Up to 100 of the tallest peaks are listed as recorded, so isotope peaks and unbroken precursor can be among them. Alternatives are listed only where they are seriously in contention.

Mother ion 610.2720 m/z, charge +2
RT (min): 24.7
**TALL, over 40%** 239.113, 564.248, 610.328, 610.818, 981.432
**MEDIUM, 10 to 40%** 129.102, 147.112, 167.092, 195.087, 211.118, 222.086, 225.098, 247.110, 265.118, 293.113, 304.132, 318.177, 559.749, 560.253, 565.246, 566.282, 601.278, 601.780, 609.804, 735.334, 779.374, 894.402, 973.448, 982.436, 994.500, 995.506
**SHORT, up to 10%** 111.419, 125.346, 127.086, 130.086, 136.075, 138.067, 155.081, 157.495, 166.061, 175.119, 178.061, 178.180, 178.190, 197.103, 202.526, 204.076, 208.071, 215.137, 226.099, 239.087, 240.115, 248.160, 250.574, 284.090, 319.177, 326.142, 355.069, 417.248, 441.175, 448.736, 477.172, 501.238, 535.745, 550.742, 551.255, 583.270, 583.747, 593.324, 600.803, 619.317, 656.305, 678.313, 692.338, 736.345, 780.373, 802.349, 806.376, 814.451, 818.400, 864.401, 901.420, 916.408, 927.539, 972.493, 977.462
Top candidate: THSDSKPYGPM
Reliability: almost certain
Mods: none
Error: -3.7 ppm
Intensity explained: 48%
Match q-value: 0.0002
Protein: Neutral alpha-glucosidase AB (GANAB, Q14697)
Protein positions: 232-242
Observed mass: 1218.529 Da
Residues whose order the peaks leave open: P7-Y8
Fragment matches:
* 127.086 = int. GP-28
* 136.075 = imm. Y
* 155.081 = int. GP
* 197.103 = int. HS-28
* 211.118 = a2
* 225.098 = int. HS
* 226.099 = int. HS isotope
* 239.113 = b2
* 240.115 = b2 isotope
* 247.110 = y2
* 304.132 = y3
* 326.142 = b3
* 441.175 = b4
* 535.745 = b10^2+
* 550.742 = y10-18^2+
* 559.749 = y10^2+
* 560.253 = y10^2+ isotope
* 564.248 = y5
* 565.246 = y5 isotope
* 656.305 = b6
* 692.338 = y6
* 735.334 = b7-18
* 779.374 = y7
* 780.373 = y7 isotope
* 894.402 = y8
* 916.408 = b8
* 981.432 = y9
* 982.436 = y9 isotope

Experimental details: Organism of origin: Homo sapiens. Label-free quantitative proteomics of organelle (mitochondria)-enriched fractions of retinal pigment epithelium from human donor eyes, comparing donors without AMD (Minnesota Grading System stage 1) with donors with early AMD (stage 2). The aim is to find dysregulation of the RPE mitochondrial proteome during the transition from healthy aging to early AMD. Conditions of this sample: material: retinal pigment epithelium, organelle-enriched fraction; clinical group: no AMD (Minnesota Grading System stage 1). Proteins were subjected to digestion with trypsin. The peptides were measured on Orbitrap Fusion Lumos.